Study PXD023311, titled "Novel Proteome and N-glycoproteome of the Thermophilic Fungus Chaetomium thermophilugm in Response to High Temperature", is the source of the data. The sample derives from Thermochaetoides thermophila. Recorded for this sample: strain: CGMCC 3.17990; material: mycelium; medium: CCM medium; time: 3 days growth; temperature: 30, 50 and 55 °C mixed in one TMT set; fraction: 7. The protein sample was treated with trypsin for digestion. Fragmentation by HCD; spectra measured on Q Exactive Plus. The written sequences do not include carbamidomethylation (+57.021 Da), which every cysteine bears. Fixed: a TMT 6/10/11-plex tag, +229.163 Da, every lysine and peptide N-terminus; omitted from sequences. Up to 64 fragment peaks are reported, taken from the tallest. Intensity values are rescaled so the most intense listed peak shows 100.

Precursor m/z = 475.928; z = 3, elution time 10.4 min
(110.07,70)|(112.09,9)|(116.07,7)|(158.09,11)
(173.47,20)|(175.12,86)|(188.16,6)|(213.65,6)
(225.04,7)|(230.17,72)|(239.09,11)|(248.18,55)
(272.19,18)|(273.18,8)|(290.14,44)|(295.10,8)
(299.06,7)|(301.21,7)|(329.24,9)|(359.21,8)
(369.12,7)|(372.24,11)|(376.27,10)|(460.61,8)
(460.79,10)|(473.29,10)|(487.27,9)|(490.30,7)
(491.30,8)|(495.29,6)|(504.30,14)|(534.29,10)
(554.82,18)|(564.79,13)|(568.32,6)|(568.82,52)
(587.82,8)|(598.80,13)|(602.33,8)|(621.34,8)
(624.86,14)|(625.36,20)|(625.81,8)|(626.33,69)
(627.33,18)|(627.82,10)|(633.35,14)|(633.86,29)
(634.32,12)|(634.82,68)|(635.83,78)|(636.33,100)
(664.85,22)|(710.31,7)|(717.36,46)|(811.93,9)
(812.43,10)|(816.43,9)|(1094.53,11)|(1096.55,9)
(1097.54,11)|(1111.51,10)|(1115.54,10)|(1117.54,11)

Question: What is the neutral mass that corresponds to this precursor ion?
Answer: It is 1424.762 Da, since (m/z − 1.00728) × 3 gives that value.

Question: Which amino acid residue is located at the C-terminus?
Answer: Arginine, written R.

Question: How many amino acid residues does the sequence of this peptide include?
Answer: 8 residues.

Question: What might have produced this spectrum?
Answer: EKGFSEDR
Conf.: secure

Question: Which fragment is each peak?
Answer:
| m/z | ion |
|---|---|
| 175.12 | y1 |
| 230.17 | whole tag |
| 626.33 | b7 2+ |
| 568.82 | b6 2+ |
| 290.14 | y2 |
| 504.30 | b5 2+ |
| 158.09 | y1-NH3 |
| 460.79 | b4 2+ |
| 534.29 | y7 2+ |
| 112.09 | imm(R-NH3) |
| 359.21 | b1 |
| 710.31 | y6 |
| 495.29 | b5-H2O 2+ |

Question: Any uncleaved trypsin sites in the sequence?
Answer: 1 altogether: after K2.

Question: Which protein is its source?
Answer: Flap endonuclease 1 (CTHT_0016650, G0S2B5, Chaetomium thermophilum), residues 318 to 325.

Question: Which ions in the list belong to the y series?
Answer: y1, y2, y6 and y7.